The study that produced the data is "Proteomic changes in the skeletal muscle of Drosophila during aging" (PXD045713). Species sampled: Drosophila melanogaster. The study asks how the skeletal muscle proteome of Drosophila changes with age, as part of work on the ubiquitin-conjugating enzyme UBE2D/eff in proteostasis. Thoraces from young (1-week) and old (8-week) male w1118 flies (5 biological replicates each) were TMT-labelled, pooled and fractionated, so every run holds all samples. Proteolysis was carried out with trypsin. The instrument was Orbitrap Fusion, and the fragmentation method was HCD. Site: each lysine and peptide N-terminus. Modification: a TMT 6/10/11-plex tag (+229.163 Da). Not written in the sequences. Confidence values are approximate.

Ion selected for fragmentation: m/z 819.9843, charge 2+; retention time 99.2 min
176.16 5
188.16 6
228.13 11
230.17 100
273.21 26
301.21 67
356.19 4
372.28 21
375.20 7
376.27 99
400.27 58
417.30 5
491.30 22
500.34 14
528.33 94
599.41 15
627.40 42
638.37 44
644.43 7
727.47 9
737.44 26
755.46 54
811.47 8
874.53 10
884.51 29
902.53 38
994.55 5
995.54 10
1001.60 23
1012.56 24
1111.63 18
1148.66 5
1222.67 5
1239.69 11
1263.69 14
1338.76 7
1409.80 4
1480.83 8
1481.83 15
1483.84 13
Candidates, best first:
- AVQVQFVFDK - almost certain
Mods: only the fixed ones
Molecular formula: C72[13C]8H125N15[15N]2O19
Matched intensity: 94%
Organism: Drosophila melanogaster
Neutral mass: 1637.954 Da
Order taken from the database: none
Identified fragments: 228.13 is int(VQ); 230.17 is whole tag; 273.21 is a1; 301.21 is b1; 356.19 is int(QVQ); 372.28 is a2; 375.20 is int(VQF); 376.27 is y1; 400.27 is b2; 491.30 is y2; 500.34 is a3; 528.33 is b3; 599.41 is a4; 627.40 is b4; 638.37 is y3; 727.47 is a5; 737.44 is y4; 755.46 is b5; 811.47 is p-17^2; 874.53 is a6; 884.51 is y5; 902.53 is b6; 994.55 is y6-18; 995.54 is y6-17; 1001.60 is b7; 1012.56 is y6; 1111.63 is y7; 1148.66 is b8; 1222.67 is y8-17; 1239.69 is y8; 1263.69 is b9; 1338.76 is y9